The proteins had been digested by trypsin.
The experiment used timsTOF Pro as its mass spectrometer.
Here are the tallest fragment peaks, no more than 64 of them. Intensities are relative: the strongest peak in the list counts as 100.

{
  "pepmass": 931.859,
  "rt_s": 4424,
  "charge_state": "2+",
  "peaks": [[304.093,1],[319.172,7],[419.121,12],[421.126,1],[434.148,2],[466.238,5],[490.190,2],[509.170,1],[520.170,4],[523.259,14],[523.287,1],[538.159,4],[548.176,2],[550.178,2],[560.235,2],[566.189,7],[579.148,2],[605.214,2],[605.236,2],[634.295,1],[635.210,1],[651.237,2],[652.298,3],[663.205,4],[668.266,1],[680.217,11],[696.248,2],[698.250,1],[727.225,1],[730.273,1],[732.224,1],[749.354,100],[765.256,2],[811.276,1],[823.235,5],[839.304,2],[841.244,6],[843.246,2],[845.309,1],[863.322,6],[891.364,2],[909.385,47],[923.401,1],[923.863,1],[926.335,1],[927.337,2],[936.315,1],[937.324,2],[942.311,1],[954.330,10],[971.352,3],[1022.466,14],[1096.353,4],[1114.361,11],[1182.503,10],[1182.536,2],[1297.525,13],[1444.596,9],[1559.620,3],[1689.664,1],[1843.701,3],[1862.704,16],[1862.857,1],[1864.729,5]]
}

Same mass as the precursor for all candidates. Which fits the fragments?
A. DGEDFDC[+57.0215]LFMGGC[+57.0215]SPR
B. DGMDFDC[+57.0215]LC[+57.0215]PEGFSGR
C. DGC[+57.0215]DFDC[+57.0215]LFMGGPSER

DGMDFDC[+57.0215]LC[+57.0215]PEGFSGR, labeled B. b and y ions matched to peaks: 0 for A, 17 for B and 0 for C.

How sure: firm, 99%
Explained peaks: {"y7": 749.35, "y8": 909.39, "precursor": 1862.70, "y9": 1022.47, "y5": 523.26, "y11": 1297.53, "b4": 419.12, "b9": 1114.36, "y10": 1182.50, "b8": 954.33, "y12": 1444.60, "y3": 319.17, "b5": 566.19, "b7": 841.24, "y4": 466.24, "b7-18": 823.24, "b9-18": 1096.35, "b6-18": 663.21, "internal DFDC[+57.0215]": 538.16, "y6": 652.30, "y13": 1559.62, "b5-18": 548.18, "internal C[+57.0215]LC[+57.0215]": 434.15, "a8+i": 927.34, "y6-18": 634.30, "b8-18": 936.32, "a8": 926.34, "b3": 304.09, "internal MDFD": 509.17}